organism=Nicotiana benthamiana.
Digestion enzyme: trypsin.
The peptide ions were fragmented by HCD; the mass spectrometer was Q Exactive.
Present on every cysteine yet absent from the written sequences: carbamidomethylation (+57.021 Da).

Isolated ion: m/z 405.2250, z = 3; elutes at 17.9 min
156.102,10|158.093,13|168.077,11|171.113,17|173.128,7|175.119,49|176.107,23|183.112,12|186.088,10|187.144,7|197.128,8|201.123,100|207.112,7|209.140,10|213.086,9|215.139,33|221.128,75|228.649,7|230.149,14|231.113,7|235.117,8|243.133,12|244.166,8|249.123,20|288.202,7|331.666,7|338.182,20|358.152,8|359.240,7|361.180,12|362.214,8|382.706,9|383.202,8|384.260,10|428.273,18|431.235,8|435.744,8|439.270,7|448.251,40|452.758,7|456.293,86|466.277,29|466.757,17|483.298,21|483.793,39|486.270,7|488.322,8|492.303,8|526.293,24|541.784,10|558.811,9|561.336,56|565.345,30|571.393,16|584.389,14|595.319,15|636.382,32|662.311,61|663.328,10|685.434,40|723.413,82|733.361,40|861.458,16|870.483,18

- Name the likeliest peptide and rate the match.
  LETFSAVYRK
Posterior probability: 99%

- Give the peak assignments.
  215.139  a2
243.133  b2
362.214  y6(2+)
435.744  y7(2+)
466.277  y3
486.270  y8(2+)
541.784  y9-H2O(2+)
565.345  y4
636.382  y5
723.413  y6
870.483  y7

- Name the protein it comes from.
  40S ribosomal protein S7 (LOC104233039, A0A1U7XDX1, Nicotiana sylvestris), residues 203 to 212; number of other genes with the same peptide: 5.

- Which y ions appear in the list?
  y3, y4, y5, y6, y7 and y8.

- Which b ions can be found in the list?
  b2.

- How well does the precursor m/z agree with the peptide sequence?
  Expected m/z 405.2240; deviation +2.4 ppm.